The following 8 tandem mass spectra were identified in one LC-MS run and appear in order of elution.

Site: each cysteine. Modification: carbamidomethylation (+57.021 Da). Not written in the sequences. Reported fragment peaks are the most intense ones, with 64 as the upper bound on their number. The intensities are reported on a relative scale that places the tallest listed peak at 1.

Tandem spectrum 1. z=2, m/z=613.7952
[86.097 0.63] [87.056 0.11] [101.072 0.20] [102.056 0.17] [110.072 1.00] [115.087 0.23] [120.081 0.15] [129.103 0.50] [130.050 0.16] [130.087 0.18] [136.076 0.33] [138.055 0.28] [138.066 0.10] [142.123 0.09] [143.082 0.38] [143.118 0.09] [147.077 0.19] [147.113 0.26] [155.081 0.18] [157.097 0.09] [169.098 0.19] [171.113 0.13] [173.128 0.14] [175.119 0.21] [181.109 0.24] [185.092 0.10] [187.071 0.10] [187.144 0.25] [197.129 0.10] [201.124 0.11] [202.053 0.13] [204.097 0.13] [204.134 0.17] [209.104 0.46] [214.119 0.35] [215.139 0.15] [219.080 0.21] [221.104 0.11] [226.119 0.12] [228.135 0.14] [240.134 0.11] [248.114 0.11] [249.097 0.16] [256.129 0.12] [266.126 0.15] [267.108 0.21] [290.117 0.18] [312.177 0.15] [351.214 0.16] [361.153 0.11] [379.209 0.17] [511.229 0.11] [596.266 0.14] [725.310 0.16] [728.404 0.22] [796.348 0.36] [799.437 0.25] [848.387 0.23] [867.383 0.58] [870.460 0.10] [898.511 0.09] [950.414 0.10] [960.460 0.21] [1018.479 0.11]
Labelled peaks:
y1: 147.11
y2: 204.13
y8: 848.39
y10: 1018.48
b2: 209.10
b3: 266.13
b4: 379.21
y1-18: 129.10
y1-17: 130.09
b3-18: 248.11
a2: 181.11
a4: 351.21
Imm-L/I: 86.10
Imm-E: 102.06
Imm-H: 110.07
Candidates:
  HAGLPTADEMGK 0.90
Matched intensity: 35%; Bond coverage: 5 of 11

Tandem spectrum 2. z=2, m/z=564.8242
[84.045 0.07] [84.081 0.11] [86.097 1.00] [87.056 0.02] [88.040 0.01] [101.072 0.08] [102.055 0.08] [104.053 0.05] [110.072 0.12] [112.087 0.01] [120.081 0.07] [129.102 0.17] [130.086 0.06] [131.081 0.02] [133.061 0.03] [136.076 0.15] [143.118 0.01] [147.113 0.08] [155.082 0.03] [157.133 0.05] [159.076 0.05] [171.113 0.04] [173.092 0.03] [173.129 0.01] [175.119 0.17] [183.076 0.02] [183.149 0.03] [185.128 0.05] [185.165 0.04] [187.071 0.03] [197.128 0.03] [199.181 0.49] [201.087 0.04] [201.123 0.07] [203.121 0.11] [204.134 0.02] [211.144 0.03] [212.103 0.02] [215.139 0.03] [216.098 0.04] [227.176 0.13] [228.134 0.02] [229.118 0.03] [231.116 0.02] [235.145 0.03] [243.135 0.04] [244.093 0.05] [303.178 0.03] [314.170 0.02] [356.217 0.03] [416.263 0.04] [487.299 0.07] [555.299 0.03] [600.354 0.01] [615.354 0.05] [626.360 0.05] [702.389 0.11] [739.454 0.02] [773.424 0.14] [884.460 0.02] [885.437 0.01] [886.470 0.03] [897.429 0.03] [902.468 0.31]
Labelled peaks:
y1: 175.12
y2: 303.18
y3: 416.26
y4: 487.30
y5: 615.35
y6: 702.39
y7: 773.42
y8: 902.47
b2: 227.18
b3: 356.22
y8-18: 884.46
y8-17: 885.44
a2: 199.18
internal AS-28: 131.08
internal AL-28: 157.13
internal AS: 159.08
internal EA-28: 173.09
internal EA-18: 183.08
internal AL: 185.13
internal EA: 201.09
internal IE-28: 215.14
internal SQ: 216.10
internal IE: 243.14
internal IEA: 314.17
Imm-E-18: 84.05
Imm-L/I: 86.10
Imm-Q: 101.07
Imm-E: 102.06
Imm-R-17: 112.09
Candidates:
  LIEASQALQR 0.99
Matched intensity: 66%; Bond coverage: 8 of 9

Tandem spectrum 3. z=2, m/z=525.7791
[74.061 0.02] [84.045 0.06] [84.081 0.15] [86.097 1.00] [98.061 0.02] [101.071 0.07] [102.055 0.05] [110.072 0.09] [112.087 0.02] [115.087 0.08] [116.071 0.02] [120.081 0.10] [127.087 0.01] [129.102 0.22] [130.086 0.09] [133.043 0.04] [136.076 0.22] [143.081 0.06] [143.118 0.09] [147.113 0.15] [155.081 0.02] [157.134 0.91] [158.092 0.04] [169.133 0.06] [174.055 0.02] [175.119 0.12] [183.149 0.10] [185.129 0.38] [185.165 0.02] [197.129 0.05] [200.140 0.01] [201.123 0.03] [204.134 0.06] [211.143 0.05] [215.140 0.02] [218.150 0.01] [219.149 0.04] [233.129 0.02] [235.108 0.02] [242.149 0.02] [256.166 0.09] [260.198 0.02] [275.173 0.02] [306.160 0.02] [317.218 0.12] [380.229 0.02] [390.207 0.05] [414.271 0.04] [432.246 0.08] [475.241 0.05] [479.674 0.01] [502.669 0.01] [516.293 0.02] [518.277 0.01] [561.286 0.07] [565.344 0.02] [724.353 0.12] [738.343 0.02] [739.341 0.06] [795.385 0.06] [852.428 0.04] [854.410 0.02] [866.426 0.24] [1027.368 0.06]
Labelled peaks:
y1: 147.11
y2: 260.20
y3: 317.22
y4: 432.25
y5: 561.29
y6: 724.35
y7: 795.39
y8: 866.43
b2: 185.13
b3: 256.17
y1-18: 129.10
y1-17: 130.09
a2: 157.13
internal AA-28: 115.09
internal AA: 143.08
internal AY: 235.11
Imm-E-18: 84.05
Imm-K-17: 84.08
Imm-L/I: 86.10
Imm-E: 102.06
Imm-Y: 136.08
Candidates:
  AIAAYEDGLK 0.99
Matched intensity: 72%; Bond coverage: 8 of 9

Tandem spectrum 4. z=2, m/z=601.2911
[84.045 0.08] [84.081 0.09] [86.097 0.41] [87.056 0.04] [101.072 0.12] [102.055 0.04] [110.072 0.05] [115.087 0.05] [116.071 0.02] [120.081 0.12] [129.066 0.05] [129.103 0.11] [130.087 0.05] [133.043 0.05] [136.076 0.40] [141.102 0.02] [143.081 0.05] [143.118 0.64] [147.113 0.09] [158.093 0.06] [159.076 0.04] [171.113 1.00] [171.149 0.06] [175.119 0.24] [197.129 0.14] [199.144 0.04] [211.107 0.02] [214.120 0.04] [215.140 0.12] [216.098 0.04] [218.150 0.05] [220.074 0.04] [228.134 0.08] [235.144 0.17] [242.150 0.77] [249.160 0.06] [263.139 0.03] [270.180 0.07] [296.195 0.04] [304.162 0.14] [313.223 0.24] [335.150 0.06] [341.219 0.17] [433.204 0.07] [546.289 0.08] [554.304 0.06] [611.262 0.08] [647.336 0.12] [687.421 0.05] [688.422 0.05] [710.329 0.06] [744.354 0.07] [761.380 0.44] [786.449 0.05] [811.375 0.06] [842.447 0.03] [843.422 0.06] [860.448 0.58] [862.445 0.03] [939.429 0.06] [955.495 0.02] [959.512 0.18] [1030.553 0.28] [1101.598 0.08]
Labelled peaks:
y1: 175.12
y2: 335.15
y4: 611.26
y5: 710.33
y6: 811.38
y7: 939.43
b2: 263.14
y1-17: 158.09
a2: 235.14
Imm-E-18: 84.05
Imm-Q: 101.07
Imm-E: 102.06
Imm-F: 120.08
Imm-C(cam): 133.04
Imm-Y: 136.08
Candidates:
  YVQTVFECR 0.99
Matched intensity: 19%; Bond coverage: 6 of 8

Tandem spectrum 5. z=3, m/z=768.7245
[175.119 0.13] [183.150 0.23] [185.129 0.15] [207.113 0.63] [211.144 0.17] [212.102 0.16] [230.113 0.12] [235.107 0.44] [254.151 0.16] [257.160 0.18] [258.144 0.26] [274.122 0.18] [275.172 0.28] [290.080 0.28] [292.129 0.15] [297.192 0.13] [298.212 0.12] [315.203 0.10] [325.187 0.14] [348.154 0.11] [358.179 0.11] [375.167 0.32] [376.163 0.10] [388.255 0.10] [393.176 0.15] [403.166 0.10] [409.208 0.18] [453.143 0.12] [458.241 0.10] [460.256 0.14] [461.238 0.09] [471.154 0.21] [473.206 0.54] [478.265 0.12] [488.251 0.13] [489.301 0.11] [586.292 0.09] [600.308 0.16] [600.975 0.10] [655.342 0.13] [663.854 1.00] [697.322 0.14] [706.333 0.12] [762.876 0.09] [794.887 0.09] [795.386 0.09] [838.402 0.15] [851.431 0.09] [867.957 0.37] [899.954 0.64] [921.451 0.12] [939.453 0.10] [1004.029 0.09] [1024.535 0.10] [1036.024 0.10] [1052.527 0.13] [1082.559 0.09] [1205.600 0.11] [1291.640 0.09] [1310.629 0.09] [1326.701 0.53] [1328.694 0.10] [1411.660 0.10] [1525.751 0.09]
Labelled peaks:
y2: 275.17
y3: 388.26
y4: 489.30
y12: 1326.70
y12^2+: 663.85
y14^2+: 794.89
y15^2+: 851.43
y16^2+: 899.95
b2: 235.11
b3: 292.13
b4: 393.18
y2-18: 257.16
y2-17: 258.14
y12-17^2+: 655.34
y16-64^2+: 867.96
b3-18: 274.12
b4-18: 375.17
b5-18: 488.25
a2: 207.11
internal LP-28: 183.15
internal LP: 211.14
internal AGT-18: 212.10
internal AGT: 230.11
internal PIM(ox): 358.18
internal PIM(ox)D: 473.21
y14^2+ M+1: 795.39
Candidates:
  YAGTLPIM(ox)DPPRADTAETIQK 0.99
Matched intensity: 61%; Bond coverage: 10 of 20

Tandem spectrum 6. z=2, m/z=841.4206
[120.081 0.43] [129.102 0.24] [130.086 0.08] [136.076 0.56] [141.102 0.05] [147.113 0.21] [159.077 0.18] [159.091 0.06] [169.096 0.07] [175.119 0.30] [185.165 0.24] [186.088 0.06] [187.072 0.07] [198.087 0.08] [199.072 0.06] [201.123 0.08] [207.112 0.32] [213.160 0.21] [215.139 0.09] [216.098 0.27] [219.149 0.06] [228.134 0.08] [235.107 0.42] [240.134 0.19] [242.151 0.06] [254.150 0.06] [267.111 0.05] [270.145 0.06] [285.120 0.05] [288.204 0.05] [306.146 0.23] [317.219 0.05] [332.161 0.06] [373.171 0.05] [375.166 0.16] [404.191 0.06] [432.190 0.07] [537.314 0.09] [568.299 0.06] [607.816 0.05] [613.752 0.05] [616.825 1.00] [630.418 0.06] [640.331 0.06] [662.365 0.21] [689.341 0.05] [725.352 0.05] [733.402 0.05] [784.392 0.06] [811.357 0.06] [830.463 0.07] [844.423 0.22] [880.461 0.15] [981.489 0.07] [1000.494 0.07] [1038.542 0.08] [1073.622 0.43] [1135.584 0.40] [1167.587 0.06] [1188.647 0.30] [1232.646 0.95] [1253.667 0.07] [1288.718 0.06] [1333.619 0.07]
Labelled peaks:
y1: 175.12
y5: 662.37
y6: 733.40
y7: 880.46
y9: 1038.54
y10: 1135.58
y10^2+: 568.30
y11: 1232.65
y11^2+: 616.83
b2: 216.10
y11-18^2+: 607.82
b2-18: 198.09
b2-17: 199.07
b3-18: 285.12
b4-18: 432.19
internal AP-28: 141.10
internal GT: 159.08
internal AP: 169.10
internal SF-28: 207.11
internal QV: 228.13
internal SF: 235.11
internal GTF: 306.15
internal SFP: 332.16
Imm-F: 120.08
Imm-Y: 136.08
Candidates:
  QSSFPPGTFAPYQVR 0.99
Matched intensity: 60%; Bond coverage: 8 of 14

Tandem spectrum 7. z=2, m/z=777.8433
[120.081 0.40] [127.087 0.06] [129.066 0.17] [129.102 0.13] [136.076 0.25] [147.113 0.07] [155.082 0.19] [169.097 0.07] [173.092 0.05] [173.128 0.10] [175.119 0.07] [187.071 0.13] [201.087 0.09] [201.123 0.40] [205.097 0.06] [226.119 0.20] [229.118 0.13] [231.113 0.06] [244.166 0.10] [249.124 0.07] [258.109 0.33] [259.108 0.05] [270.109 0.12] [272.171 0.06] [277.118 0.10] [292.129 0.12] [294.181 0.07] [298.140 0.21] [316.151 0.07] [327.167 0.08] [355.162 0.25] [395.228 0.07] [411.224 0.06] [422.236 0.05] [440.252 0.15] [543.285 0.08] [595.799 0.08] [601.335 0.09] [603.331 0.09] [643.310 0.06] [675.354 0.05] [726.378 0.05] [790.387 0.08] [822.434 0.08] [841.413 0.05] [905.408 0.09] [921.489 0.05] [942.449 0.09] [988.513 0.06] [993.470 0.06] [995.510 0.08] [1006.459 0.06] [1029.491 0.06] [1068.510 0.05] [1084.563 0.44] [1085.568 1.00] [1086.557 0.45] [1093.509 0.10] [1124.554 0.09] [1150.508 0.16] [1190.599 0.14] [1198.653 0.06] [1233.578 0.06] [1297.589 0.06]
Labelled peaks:
y1: 147.11
y2: 294.18
y3: 395.23
y5: 643.31
y6: 790.39
y7: 905.41
y8: 1006.46
y10: 1150.51
y11: 1297.59
b2: 129.07
b3: 258.11
y1-18: 129.10
y6-64: 726.38
y7-64: 841.41
y9-64: 1029.49
y11-64: 1233.58
Imm-F: 120.08
Candidates:
  AGEFGSTDFTM(ox)TFK 0.99
Matched intensity: 23%; Bond coverage: 10 of 13

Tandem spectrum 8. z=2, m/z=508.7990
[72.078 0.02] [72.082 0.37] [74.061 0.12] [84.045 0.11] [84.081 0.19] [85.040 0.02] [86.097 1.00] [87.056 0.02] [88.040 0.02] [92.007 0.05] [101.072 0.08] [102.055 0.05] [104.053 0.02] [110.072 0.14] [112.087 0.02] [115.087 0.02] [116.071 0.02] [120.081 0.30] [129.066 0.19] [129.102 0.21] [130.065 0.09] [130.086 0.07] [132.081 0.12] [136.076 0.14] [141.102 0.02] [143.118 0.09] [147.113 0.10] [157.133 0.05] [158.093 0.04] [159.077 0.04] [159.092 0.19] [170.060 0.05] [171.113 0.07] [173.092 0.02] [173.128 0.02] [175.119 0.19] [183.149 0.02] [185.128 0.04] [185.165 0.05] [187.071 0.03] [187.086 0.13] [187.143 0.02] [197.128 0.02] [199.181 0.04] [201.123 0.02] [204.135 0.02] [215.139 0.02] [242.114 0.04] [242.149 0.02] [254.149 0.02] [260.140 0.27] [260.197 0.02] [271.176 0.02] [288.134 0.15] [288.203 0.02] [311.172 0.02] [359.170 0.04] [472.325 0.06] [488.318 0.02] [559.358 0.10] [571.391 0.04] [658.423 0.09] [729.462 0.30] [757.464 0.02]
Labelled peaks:
y1: 175.12
y2: 288.20
y4: 488.32
y5: 559.36
y6: 658.42
y7: 729.46
b2: 288.13
b3: 359.17
y1-17: 158.09
y2-17: 271.18
a1: 74.06
a2: 260.14
internal AV-28: 143.12
internal AS: 159.08
internal AV: 171.11
internal SI-28: 173.13
internal SI: 201.12
internal AVA: 242.15
Imm-V: 72.08
Imm-L/I: 86.10
Imm-R-17: 112.09
Imm-W: 159.09
Candidates:
  TWAVASILR 0.99
Matched intensity: 54%; Bond coverage: 6 of 8

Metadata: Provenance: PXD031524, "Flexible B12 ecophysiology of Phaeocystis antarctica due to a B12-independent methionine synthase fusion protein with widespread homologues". The sample was obtained from Phaeocystis antarctica. Tryptic digests of culture proteins; trap and C18 reverse-phase nano-LC (140 min gradient) on a Q Exactive Orbitrap, data-dependent top-10 MS2, label-free. The protease used was trypsin. Spectra were acquired on Q Exactive.